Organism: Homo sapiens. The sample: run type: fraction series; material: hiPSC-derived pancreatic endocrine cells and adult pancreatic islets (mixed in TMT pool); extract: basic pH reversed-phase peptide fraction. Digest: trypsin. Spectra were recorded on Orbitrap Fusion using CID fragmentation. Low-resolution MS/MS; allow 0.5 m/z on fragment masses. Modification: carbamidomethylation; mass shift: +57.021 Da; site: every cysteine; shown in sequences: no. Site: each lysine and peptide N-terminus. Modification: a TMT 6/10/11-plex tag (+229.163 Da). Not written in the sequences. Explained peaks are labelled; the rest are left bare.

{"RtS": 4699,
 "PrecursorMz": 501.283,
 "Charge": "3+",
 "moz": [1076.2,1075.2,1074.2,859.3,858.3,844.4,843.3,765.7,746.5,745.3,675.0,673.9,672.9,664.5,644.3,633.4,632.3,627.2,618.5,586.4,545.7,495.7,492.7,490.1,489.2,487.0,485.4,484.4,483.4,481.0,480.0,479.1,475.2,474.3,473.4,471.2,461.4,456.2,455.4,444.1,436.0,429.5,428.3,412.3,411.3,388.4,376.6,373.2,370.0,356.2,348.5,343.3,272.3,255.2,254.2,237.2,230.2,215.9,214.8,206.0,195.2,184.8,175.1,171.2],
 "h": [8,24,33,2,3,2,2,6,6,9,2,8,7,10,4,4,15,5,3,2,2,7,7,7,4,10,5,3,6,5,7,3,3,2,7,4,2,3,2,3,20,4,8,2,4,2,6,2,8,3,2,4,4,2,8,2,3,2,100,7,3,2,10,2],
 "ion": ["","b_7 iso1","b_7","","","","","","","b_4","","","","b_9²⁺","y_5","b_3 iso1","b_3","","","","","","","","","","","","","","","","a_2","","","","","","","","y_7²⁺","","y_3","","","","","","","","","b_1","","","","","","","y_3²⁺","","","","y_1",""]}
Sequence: LCELLTDPRR, 0.99
Modified residues: only the fixed ones
Molecular formula: C61[13C]4H113N18[15N]O19S
Matched intensity: 53%
Neutral mass: 1500.827 Da